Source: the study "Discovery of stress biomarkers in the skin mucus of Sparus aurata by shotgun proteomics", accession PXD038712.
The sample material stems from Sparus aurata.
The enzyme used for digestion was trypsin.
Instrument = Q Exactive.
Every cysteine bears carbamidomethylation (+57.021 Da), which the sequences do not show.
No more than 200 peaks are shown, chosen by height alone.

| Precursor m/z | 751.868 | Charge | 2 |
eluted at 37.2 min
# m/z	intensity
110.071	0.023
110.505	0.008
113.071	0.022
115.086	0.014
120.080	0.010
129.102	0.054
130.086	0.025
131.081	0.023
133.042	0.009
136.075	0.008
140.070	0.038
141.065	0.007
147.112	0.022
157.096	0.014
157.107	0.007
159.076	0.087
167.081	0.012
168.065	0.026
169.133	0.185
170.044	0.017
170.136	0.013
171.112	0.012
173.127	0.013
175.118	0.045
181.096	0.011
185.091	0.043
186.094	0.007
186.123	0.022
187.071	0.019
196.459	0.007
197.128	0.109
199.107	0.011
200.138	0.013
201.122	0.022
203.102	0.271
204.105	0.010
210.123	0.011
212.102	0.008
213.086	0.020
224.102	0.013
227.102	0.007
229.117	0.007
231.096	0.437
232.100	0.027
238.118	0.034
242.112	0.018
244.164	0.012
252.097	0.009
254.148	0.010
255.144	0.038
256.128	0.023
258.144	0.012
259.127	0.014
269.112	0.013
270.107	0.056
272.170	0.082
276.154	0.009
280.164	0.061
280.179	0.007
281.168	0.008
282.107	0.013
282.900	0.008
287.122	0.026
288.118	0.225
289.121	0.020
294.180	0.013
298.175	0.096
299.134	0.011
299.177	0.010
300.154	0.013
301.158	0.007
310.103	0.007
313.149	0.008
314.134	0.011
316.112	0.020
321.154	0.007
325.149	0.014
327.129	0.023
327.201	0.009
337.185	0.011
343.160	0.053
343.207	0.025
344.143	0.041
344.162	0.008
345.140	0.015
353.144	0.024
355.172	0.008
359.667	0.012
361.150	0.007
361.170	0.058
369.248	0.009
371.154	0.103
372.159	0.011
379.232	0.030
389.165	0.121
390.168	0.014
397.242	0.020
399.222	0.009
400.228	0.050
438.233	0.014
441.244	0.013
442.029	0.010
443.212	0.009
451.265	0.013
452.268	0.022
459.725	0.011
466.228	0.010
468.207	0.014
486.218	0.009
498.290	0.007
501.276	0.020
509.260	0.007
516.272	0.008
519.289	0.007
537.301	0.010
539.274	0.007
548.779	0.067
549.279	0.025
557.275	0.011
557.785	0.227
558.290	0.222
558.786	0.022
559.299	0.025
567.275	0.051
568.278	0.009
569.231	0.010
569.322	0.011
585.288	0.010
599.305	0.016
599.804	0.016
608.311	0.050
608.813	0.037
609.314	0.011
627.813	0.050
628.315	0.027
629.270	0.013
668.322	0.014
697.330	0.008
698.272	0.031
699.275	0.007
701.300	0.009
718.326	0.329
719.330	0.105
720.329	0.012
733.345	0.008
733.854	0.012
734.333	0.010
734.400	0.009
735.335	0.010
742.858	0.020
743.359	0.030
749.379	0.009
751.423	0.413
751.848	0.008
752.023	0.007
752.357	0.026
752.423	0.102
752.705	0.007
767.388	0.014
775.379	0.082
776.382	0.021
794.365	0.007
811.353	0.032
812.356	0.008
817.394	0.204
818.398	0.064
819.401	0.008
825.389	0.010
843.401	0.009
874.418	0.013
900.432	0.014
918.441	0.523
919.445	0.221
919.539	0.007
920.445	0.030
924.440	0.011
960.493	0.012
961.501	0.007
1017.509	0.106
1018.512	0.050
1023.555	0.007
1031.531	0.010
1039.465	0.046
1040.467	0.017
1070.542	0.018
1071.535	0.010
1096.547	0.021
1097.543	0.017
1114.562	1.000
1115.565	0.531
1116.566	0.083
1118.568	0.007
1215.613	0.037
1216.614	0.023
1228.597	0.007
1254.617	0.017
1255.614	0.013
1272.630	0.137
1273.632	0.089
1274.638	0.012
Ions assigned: y1 = 175.118 | y2 = 272.170 | y3 = 343.207 | y4 = 400.228 | y5 = 501.276 | y7 = 718.326 | y7(2+) = 359.667 | y8 = 817.394 | y9 = 918.441 | y9(2+) = 459.725 | y10 = 1017.509 | y10(2+) = 509.260 | y11 = 1114.562 | y11(2+) = 557.785 | y12 = 1215.613 | y12(2+) = 608.311 | y13 = 1272.630 | b2 = 231.096 | b3 = 288.118 | b4 = 389.165 | b5 = 486.218 | b6 = 585.288 | y1-H2O = 157.107 | y2-NH3 = 255.144 | y7-NH3 = 701.300 | y9-H2O = 900.432 | y11-H2O = 1096.547 | y11-H2O(2+) = 548.779 | y12-H2O(2+) = 599.305 | y13-H2O = 1254.617 | y13-H2O(2+) = 627.813 | b2-H2O = 213.086 | b3-H2O = 270.107 | b4-H2O = 371.154 | b5-H2O = 468.207 | b6-H2O = 567.275 | b7-H2O = 668.322 | b8-H2O = 767.388 | a2 = 203.102 | a4 = 361.170 | parent-H2O(2+) = 742.858 | GT-CO internal = 131.081 | GT-H2O internal = 141.065 | GT internal = 159.076 | PV-CO internal = 169.133 | TP-CO internal = 171.112 | VT-CO internal = 173.127 | TP-H2O internal = 181.096 | EG internal = 187.071 | PV internal = 197.128 | TP internal = 199.107 | VT internal = 201.122 | GTP-H2O internal = 238.118 | GTP internal = 256.128 | TPV-H2O internal = 280.164 | TPV internal = 298.175 | TVC internal = 361.150 | PVTV internal = 397.242 | TPVT internal = 399.222 | PVTVC internal = 557.275 | immonium C(cam) = 133.042 | PV-CO internal isotope = 170.136 | a2 isotope = 204.105 | b2 isotope = 232.100 | TPV-H2O internal isotope = 281.168 | b3 isotope = 289.121 | TPV internal isotope = 299.177 | b4-H2O isotope = 372.159 | b4 isotope = 390.168 | y11-H2O(2+) isotope = 549.279 | y11(2+) isotope = 558.290 | b6-H2O isotope = 568.278 | y12-H2O(2+) isotope = 599.804 | y12(2+) isotope = 608.813 | y12(2+) 2nd isotope = 609.314 | y13-H2O(2+) isotope = 628.315 | y7 isotope = 719.330 | y7 2nd isotope = 720.329 | parent-H2O(2+) isotope = 743.359 | y8 isotope = 818.398 | y8 2nd isotope = 819.401 | y9 isotope = 919.445 | y9 2nd isotope = 920.445 | y10 isotope = 1018.512 | y11-H2O isotope = 1097.543 | y11 isotope = 1115.565 | y11 2nd isotope = 1116.566 | y12 isotope = 1216.614 | y13-H2O isotope = 1255.614 | y13 isotope = 1273.632 | y13 2nd isotope = 1274.638
Match: TEGTPVTVCGTGAPR [99%]
PTMs: only the fixed ones
Molecular formula: C61H103N19O23S
Intensity explained: 77%
Bonds covered: 12 of 14
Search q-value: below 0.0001
Taxon: Sparus aurata
Measured neutral mass: 1501.721 Da